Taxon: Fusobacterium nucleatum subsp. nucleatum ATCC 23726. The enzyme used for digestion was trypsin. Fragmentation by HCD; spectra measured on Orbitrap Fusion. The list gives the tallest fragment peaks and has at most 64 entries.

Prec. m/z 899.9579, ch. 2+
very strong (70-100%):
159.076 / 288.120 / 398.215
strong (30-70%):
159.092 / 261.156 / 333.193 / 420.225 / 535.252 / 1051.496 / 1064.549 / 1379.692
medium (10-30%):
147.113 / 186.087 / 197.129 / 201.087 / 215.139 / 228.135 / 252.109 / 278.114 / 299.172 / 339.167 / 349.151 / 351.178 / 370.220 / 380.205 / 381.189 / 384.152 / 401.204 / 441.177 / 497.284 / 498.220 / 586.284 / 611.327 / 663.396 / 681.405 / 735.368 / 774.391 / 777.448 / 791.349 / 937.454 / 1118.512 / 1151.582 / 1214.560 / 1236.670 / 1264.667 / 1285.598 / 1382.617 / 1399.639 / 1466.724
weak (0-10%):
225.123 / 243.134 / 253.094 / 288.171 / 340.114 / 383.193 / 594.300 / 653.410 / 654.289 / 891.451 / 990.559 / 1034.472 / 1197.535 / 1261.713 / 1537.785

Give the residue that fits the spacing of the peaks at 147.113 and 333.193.
The gap amounts to 186.080; the matching residue is tryptophan (W) at residue mass 186.079.

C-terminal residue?
K, that is, lysine.

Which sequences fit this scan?
  VGGRPLTPGNDSLN[+0.9840]SWK [0.99]

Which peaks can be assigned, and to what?
b14 (1379.692), y3 (420.225), y4 (535.252), y2 (333.193), b11 (1064.549), imm. W (159.092), a13 (1236.670), b7 (681.405), y1 (147.113), b4 (370.220), y10 (1118.512), b12 (1151.582), b13 (1264.667), b15 (1466.724), y6 (735.368), b7-H2O (663.396), internal PGND (384.152), parent-NH3^2 (891.451), a7 (653.410)